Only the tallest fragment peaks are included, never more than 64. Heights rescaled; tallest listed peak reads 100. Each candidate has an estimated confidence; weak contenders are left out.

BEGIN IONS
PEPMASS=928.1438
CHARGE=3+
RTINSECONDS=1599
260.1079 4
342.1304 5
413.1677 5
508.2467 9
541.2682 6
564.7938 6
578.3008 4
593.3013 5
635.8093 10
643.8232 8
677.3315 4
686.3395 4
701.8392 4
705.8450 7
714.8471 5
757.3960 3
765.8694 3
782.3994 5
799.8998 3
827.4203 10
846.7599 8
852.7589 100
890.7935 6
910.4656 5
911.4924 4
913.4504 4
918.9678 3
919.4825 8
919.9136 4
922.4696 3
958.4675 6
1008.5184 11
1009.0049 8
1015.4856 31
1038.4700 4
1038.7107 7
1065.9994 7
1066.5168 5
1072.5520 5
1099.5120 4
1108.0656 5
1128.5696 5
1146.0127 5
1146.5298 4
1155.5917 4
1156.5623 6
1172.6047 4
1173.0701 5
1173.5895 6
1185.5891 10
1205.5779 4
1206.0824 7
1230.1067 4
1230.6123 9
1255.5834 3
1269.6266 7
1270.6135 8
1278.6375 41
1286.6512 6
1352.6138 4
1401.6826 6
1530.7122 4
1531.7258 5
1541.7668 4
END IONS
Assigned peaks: [(827.4203, "y7"), (958.4675, "y8 +M"), (1015.4856, "y9 +G"), (508.2467, "y9 2+"), (1128.5696, "y10 +I"), (564.7938, "y10 2+"), (1185.5891, "y11 +G"), (593.3013, "y11 2+"), (1286.6512, "y12 +T"), (643.8232, "y12 2+"), (1401.6826, "y13 +D"), (1530.7122, "y14 +E"), (765.8694, "y14 2+"), (1008.5184, "y19 2+"), (1072.5520, "y20 2+ +K"), (1108.0656, "y21 2+ +A"), (1172.6047, "y22 2+ +E"), (1230.1067, "y23 2+ +D"), (1278.6375, "y24 2+ +P"), (852.7589, "y24 3+"), (1269.6266, "y12-NH3"), (922.4696, "prec-NH3 3+"), (342.1304, "int PDE"), (413.1677, "int PDEA"), (1230.6123, "y23 2+ M+1"), (1531.7258, "y14 M+1")]
Best match: LIPDEAKGTLTIEDTGIGMSHDELVK
P(correct): 0.99
Mods: none
Theoretical neutral mass: 2781.4106 Da
Explained intensity: 62%
Cleavages seen: 14 of 25
From protein: Chaperone protein HtpG (htpG, Q1CZI7)
Position in protein: 72-97
Neutral mass: 2781.410 Da
Order not fixed by the main ion series: G8-I12, S20-K26

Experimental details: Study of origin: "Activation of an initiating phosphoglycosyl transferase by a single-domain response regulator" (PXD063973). The sample under study is from Myxococcus xanthus DK 1622. The sample: strain: DK1622 background; material: cells. Protein cleavage by trypsin. Spectra from Orbitrap Exploris 480, fragmentation method HCD.